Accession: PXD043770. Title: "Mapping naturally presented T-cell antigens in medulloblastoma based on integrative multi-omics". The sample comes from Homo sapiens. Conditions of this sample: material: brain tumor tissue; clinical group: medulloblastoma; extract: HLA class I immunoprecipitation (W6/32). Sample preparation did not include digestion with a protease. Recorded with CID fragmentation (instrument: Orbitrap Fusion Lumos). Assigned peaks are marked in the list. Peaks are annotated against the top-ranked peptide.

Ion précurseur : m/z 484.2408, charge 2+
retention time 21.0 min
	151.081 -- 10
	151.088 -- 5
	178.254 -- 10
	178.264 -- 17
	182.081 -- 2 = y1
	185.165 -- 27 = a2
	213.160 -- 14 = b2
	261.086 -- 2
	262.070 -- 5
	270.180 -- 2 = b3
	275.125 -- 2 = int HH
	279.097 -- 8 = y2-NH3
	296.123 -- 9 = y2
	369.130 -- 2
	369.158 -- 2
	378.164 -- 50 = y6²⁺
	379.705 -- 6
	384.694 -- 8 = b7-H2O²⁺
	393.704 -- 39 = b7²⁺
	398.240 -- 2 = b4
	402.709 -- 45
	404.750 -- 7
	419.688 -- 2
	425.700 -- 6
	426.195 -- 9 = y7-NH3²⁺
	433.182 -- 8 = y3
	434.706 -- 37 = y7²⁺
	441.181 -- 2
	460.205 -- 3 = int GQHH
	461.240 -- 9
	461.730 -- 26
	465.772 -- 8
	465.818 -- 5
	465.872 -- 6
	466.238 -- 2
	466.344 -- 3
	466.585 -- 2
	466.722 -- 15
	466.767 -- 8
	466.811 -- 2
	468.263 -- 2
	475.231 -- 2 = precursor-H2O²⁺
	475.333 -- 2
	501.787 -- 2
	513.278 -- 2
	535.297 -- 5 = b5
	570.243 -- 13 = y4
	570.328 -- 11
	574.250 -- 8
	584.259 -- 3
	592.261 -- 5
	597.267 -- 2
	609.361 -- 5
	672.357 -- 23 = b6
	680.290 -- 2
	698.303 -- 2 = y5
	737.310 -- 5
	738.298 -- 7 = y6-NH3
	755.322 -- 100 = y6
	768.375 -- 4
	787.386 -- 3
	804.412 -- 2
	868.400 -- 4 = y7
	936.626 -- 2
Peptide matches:
  VLGQHHNY (confidence 99%)
Mods: none
Formula: C43H62N14O12
Mass error: -0.1 ppm
Share of listed intensity explained: 58%
Backbone bonds with an ion: 7 of 7
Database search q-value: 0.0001
Measured neutral mass: 966.467 Da